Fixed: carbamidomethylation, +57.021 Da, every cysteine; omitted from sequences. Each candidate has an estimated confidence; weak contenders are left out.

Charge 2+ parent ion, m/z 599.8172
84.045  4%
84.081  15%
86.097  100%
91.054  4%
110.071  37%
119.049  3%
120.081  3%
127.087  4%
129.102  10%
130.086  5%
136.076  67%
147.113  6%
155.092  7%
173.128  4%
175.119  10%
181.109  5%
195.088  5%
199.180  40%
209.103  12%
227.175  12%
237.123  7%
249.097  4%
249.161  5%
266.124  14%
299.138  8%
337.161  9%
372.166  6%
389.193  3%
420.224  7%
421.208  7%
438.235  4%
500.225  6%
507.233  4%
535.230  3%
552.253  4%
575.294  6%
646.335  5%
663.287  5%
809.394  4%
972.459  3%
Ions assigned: 86.097 immonium L/I | 136.076 immonium Y | 199.180 a2 | 110.071 immonium H | 84.081 immonium K-NH3 | 266.124 int. HQ | 209.103 int. AH | 227.175 b2 | 129.102 y1-H2O | 337.161 int. AHQ | 421.208 y3-NH3 | 420.224 y3-H2O | 147.113 y1 | 372.166 int. YAH | 500.225 int. YAHQ | 575.294 y4 | 181.109 int. AH-CO | 646.335 y5 | 130.086 y1-NH3 | 84.045 immonium Q-NH3 | 809.394 y6 | 438.235 y3 | 535.230 int. YYAH | 972.459 y7
What it could be:
- LLYYAHQYK (95%)
PTMs: none | Elemental formula: C59H83N13O14 | Calculated monoisotopic mass: 1197.6182 Da | Mass error: +1.3 ppm | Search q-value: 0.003 | From protein: Albumin (ALB, A0A6I9IHM8) | Position in protein: 177-185 | Organism: Vicugna pacos | Measured neutral mass: 1197.620 Da | Cleavage: one end was not made by the enzyme

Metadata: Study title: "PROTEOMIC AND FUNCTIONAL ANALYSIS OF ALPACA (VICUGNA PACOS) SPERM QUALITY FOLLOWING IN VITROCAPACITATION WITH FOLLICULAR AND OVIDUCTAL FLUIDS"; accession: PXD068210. This one is from Vicugna pacos. The study asks how follicular fluid and oviductal fluid from the peri-ovulatory female tract shape alpaca sperm capacitation. Pooled sperm were incubated in Fert-TALP alone or with 20% follicular or oviductal fluid, and sperm function and proteomes were compared. The fluids themselves were also profiled. The runs here are duplicate injections of pooled follicular fluid. Sample details: material: follicular fluid; time: preovulatory (7-9 mm follicles). The protease here was trypsin. The spectra come from Q Exactive, and fragmentation was by HCD.